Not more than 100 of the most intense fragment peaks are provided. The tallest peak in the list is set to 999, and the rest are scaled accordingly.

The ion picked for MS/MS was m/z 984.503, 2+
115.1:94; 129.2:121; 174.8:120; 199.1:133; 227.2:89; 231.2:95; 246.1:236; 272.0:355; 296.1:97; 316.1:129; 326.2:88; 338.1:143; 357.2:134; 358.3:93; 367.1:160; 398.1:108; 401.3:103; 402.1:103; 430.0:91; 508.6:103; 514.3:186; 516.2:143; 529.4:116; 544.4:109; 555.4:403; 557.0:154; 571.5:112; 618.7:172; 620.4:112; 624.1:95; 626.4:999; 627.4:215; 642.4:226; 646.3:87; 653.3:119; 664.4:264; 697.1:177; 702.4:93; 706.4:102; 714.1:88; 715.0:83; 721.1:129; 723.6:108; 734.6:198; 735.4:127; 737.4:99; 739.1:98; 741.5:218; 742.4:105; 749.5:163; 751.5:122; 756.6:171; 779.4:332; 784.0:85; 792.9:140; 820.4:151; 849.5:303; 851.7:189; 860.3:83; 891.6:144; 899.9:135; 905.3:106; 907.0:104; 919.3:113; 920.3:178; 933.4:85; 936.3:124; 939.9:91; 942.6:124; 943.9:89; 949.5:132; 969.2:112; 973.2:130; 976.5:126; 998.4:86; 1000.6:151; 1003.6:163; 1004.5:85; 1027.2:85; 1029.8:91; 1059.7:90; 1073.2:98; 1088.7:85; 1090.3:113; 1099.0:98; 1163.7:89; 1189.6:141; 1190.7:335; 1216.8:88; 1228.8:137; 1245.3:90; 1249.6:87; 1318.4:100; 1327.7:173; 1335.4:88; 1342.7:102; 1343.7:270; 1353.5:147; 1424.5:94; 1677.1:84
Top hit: GVDLSGLHWFDDPVALAR
Estimated confidence: 0.99
Mods: none
Calculated mass: 1966.9901 Da
Protein: Homoserine dehydrogenase (KEC54_11305, A0AAX3WKY6)
Species: Methylorubrum extorquens
Observed mass: 1966.991 Da
Peak assignments:
246.1	y2
626.4	y6
741.5	y7
1003.6	y9
1189.6	y10
272.0	b3
642.4	b7
779.4	b8
1342.7	b12
367.1	b4-H2O
129.2	a2
357.2	a4
751.5	a8
529.4	y5 or b6
627.4	y6 iso1
742.4	y7 iso1
1004.5	y9 iso1

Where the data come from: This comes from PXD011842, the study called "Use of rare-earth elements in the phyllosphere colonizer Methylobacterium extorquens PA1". Organism: Methylorubrum extorquens PA1. Sample conditions: strain: PA1; material: bacterial cells. Proteins were proteolysed with trypsin. Measured on Orbitrap Fusion (HCD). The fragment scans are low resolution (about ±0.5 m/z).